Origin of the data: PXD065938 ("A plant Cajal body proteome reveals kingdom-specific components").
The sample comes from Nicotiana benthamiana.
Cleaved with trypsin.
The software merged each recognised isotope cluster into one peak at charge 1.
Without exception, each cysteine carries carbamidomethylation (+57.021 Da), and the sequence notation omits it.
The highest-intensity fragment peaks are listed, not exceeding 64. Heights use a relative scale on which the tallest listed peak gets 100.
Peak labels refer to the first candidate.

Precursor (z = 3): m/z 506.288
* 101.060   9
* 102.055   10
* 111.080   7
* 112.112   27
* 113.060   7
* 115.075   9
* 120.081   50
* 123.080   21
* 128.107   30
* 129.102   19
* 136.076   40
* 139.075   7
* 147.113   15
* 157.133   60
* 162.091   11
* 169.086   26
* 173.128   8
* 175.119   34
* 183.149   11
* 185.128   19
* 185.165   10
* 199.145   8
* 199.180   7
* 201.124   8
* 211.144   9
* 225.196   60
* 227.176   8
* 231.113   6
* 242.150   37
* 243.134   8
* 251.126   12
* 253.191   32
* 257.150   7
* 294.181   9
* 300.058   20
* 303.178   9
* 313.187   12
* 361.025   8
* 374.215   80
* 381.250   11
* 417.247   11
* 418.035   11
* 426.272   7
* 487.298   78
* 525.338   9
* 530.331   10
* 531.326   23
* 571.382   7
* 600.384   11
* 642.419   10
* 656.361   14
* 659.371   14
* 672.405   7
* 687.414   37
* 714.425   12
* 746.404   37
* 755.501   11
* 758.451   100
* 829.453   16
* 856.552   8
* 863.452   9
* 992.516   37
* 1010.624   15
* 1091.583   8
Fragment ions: 175.119 -> y1; 303.178 -> y2; 374.215 -> y3; 487.298 -> y4; 600.384 -> y5; 714.425 -> y6; 829.453 -> y7; 992.516 -> y8; 1091.583 -> y9; 185.128 -> b2; 242.150 -> b3; 313.187 -> b4; 426.272 -> b5; 525.338 -> b6; 157.133 -> a2; 136.076 -> imm. Y
Rank 1: AIGALVYDNLIAQR - near certain
Mods: none
Calculated monoisotopic mass: 1515.8409 Da
Matched intensity: 37%
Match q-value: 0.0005